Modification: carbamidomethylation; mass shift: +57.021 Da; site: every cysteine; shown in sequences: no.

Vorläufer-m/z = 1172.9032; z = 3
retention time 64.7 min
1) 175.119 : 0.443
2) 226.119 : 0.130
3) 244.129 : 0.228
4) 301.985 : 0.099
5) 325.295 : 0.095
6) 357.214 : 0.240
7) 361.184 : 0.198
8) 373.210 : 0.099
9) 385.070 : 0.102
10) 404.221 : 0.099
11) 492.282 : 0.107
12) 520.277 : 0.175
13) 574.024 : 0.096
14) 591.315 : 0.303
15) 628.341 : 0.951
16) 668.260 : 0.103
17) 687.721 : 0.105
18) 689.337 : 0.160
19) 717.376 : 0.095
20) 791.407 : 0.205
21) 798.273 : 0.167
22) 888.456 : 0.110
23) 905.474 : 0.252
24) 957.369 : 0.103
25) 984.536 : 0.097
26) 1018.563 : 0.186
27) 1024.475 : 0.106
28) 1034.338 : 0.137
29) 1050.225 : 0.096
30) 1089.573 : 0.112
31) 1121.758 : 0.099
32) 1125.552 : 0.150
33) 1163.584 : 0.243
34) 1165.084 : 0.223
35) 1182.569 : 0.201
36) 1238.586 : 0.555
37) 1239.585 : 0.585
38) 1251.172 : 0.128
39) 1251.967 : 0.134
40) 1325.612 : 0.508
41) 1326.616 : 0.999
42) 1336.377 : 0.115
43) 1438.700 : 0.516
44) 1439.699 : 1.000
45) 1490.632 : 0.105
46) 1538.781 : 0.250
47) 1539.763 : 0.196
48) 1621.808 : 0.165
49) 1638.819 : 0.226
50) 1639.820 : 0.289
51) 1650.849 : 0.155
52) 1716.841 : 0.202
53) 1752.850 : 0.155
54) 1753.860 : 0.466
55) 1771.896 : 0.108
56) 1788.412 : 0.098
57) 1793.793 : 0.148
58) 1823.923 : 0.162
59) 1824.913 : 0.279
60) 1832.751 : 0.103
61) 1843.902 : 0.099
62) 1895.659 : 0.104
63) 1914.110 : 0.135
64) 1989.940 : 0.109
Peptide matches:
  [Carbamyl]-IMKCDVDIRKDLYANTVLSGGTTMYPGIADR - good, 90%
Chemical formula: C150H246N42O49S3
Precursor mass error: -9.5 ppm
Stretches of unproven order: I1-A14, T16-V17, G20-M24, P26-I28, A29-D30
Assignments:
  175.119 y1
  357.214 int(KDL)
  361.184 y3
  520.277 int(KDLY)
  628.341 y6
  791.407 y7
  1163.584 y22-NH3 2+
  1238.586 y12
  1239.585 y12 13C
  1325.612 y13
  1438.700 y14
  1638.819 y16
  1639.820 y16 13C
  1752.850 y17

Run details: Sample from Homo sapiens. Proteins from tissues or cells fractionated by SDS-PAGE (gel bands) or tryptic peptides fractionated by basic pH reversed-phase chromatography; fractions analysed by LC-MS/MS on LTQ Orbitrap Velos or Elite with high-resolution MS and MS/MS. Conditions of this sample: clinical group: histologically normal; time: adult; material: pancreas; extract: basic reversed-phase peptide fractionation; method: basic reversed-phase fractionation, LTQ Orbitrap Elite; fraction: 18. The method of fragmentation was HCD.